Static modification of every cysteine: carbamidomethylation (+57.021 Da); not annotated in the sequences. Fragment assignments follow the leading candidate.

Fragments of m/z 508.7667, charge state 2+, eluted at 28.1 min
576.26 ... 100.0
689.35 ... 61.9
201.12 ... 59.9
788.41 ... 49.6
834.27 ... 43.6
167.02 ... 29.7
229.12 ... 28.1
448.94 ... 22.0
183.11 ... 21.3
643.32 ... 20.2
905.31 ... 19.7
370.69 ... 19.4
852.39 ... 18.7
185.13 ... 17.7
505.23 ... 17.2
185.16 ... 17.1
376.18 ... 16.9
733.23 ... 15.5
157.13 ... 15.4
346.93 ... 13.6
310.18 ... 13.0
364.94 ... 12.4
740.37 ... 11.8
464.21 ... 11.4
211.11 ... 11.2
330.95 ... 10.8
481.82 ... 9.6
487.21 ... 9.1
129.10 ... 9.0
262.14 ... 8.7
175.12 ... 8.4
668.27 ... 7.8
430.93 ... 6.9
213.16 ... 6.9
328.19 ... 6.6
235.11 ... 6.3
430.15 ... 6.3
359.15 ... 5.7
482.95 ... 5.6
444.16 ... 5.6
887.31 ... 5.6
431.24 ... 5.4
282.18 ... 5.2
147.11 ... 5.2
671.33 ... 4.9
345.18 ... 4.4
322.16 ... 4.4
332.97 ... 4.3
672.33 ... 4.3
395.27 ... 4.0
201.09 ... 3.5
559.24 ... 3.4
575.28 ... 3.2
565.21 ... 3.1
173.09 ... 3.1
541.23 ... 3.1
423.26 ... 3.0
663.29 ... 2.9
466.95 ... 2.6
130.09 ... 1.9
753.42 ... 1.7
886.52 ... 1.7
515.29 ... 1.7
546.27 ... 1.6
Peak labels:
* 129.10 = y1-H2O
* 130.09 = y1-NH3
* 147.11 = y1
* 157.13 = internal IA-CO
* 173.09 = internal AQ[Deamidated]-CO
* 185.13 = internal IA
* 185.16 = internal VI-CO
* 201.09 = internal AQ[Deamidated]
* 201.12 = a2
* 211.11 = b2-H2O
* 213.16 = internal VI
* 229.12 = b2
* 262.14 = y2
* 310.18 = b3-H2O
* 328.19 = b3
* 345.18 = y6²⁺
* 359.15 = y3-NH3
* 376.18 = y3
* 423.26 = b4-H2O
* 430.15 = internal AQ[Deamidated]ND
* 487.21 = y4-H2O
* 505.23 = y4
* 559.24 = y5-NH3
* 576.26 = y5
* 671.33 = y6-H2O
* 672.33 = y6-NH3
* 689.35 = y6
* 788.41 = y7
Possible peptides:
* EVVIAQ[Deamidated]NDK | confident, 98%
PTMs: deamidation on Q6; Chemical formula: C43H73N11O17; Calculated mass: 1015.5186 Da; Mass error: +0.3 ppm; Source protein: Protein transport protein Sec31A (SEC31A, O94979); Residues: 112-120; Organism: Homo sapiens; Measured neutral mass: 1015.519 Da; Order taken from the database: E1-V2

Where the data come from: Source organism: Homo sapiens. Protease: trypsin. How were the ions fragmented? By HCD.